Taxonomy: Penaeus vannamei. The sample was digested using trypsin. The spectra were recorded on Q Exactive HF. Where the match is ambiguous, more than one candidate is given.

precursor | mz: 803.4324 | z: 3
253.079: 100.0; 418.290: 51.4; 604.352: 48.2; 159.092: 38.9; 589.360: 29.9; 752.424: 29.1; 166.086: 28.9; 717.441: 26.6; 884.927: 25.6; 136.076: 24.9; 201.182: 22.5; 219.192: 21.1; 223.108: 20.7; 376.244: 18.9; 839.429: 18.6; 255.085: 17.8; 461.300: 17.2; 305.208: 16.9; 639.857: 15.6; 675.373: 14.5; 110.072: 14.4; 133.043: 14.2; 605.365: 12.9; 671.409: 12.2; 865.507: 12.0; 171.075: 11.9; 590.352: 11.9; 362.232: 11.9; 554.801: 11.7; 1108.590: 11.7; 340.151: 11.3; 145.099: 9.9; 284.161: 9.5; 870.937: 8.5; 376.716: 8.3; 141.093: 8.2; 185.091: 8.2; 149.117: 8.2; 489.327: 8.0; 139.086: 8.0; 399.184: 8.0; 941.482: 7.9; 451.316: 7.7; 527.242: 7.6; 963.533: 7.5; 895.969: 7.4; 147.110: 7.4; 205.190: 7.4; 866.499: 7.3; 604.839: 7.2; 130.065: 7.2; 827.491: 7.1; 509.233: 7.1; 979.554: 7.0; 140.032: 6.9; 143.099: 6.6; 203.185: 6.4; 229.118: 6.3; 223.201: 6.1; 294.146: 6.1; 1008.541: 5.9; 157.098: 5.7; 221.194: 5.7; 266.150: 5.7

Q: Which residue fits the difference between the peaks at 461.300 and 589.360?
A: Gap of 128.060 observed, consistent with residue mass 128.059 for glutamine (Q).

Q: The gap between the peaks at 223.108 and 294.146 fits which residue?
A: Observed 71.038, residue mass 71.037, matched to alanine (A).

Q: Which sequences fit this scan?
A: [iTRAQ8plex]-GVQYLNEIK[iTRAQ8plex]DSC[Carbamidomethyl]VAGF - 0.99

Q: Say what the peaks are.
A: 166.086 y1 | 223.108 y2 | 294.146 y3 | 362.232 b1 | 461.300 b2 | 589.360 b3 | 752.424 b4 | 865.507 b5 | 979.554 b6 | 1108.590 b7 | 827.491 b9²⁺ | 1008.541 b12²⁺ | 133.043 imm. C(cam) | 136.076 imm. Y

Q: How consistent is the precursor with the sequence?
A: m/z calculated: 803.4295. Resulting error: +3.6 ppm.